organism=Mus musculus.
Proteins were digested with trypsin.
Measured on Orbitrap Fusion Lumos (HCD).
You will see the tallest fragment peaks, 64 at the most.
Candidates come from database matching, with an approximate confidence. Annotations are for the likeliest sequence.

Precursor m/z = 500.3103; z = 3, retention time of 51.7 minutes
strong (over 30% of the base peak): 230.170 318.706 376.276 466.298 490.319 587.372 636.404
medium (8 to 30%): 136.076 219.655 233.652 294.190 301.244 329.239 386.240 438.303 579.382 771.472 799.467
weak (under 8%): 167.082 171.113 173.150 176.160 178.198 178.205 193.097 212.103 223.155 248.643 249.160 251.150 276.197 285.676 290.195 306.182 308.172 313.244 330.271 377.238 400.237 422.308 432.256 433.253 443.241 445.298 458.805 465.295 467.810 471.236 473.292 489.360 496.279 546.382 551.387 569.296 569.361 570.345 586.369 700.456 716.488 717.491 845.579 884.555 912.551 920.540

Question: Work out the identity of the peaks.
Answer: 376.276 = y1, 490.319 = y2, 587.372 = y3, 294.190 = y3^2, 700.456 = y4, 920.540 = y6, 329.239 = b1, 466.298 = b2, 233.652 = b2^2, 579.382 = b3, 290.195 = b3^2, 636.404 = b4, 318.706 = b4^2, 799.467 = b5, 400.237 = b5^2, 912.551 = b6, 473.292 = y2-NH3, 569.361 = y3-H2O, 570.345 = y3-NH3, 285.676 = y3-NH3^2, 301.244 = a1, 438.303 = a2, 551.387 = a3, 771.472 = a5, 884.555 = a6, 171.113 = int. IG, 212.103 = int. PN, 223.155 = int. HI-CO, 251.150 = int. HI, 308.172 = int. HIG, 471.236 = int. HIGY, 136.076 = imm. Y, 230.170 = whole tag

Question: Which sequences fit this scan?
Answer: [TMT6plex]-VHIGYLPNK[TMT6plex], probability 99%

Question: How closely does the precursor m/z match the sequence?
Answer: Theoretical m/z 500.3097; mass error +1.2 ppm.

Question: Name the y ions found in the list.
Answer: y1, y2, y3, y4 and y6.